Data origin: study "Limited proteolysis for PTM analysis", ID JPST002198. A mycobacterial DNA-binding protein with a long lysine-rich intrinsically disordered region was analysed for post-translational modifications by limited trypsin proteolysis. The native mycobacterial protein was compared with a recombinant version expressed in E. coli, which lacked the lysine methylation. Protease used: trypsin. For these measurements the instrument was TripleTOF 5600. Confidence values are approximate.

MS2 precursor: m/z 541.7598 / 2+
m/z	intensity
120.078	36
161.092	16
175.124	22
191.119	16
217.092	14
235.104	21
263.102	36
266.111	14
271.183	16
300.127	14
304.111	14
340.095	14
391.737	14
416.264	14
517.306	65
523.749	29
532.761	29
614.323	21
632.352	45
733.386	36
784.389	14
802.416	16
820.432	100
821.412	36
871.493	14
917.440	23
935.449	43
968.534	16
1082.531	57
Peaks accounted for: 120.078 is F immonium | 235.104 is a2 | 263.102 is b2 | 416.264 is y3 | 517.306 is y4 | 532.761 is precursor-H2O++ | 614.323 is y5-H2O | 733.386 is y6 | 802.416 is y7-H2O | 820.432 is y7 | 917.440 is y8-H2O | 935.449 is y8
Potential peptides:
1. FDSTDTQLR	very high
Explained intensity: 55% | Cleavages seen: 5 of 8 | Source protein: Protein translocase subunit SecD (secD, P0AG91) | Taxon: Escherichia coli | Neutral mass: 1081.505 Da | Order not fixed by the main ion series: T4-D5, Q7-R9